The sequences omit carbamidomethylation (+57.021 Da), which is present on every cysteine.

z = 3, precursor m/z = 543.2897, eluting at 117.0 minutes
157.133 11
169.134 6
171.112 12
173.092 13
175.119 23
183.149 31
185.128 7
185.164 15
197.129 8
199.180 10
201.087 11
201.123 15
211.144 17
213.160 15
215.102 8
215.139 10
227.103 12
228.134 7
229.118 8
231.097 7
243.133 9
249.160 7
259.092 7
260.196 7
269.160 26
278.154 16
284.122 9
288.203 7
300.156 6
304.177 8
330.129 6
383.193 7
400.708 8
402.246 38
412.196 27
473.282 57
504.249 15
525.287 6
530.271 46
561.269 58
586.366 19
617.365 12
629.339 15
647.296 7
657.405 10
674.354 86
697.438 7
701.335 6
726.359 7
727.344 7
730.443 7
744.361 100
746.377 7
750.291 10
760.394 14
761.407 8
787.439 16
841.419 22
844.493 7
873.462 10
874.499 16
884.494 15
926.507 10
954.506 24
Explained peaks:
- 278.154: y2 +MK
- 504.249: y4 +PE
- 561.269: y5 +G
- 674.354: y6 +L
- 787.439: y7 +I
- 884.494: y8 +P
- 304.177: b2 +RF
- 530.271: b4 +PE
- 629.339: b5 +V
- 744.361: b6 +D
- 841.419: b7 +P
- 954.506: b8 +I
- 726.359: b6-H2O
- 727.344: b6-NH3
- 525.287: b9-H2O++
- 926.507: a8
- 171.112: internal LG
- 183.149: internal PI-CO
- 201.123: internal EV-CO
- 211.144: internal PI
- 215.102: internal VD
- 227.103: internal PE
- 229.118: internal EV
- 284.122: internal GPE
Candidate: RFPEVDPILGPEMK
Est. probability: 0.99
Modified residues: none; Calculated mass: 1626.8440 Da; Cleavages seen: 9 of 13; Protein: Carbamoyl phosphate synthase large chain, C-terminal section (carB2, O67233); Species: Aquifex aeolicus
Probably co-isolated: AEEEYGAMSAIAGAVR, charge 3, m/z 542.26; its peaks: y1 175.119, b2 201.087, b3 330.129, y4 402.246, y5 473.282, y6 586.366, y7 657.405, b7 750.291

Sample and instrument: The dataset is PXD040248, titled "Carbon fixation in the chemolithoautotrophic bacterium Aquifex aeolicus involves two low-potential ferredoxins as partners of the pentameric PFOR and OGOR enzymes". Taxon: Aquifex aeolicus. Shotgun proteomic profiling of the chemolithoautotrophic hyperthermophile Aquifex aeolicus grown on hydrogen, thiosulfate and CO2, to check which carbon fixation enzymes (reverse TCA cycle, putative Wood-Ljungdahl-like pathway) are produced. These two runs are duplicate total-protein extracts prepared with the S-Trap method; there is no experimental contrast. The sample: strain: VF5; material: cells; medium: SME mineral medium with thiosulfate under H2/CO2; time: late exponential phase; extract: total protein extract (5% SDS), S-Trap digestion. Cleaved with trypsin. Instrument = Q Exactive; fragmentation = HCD.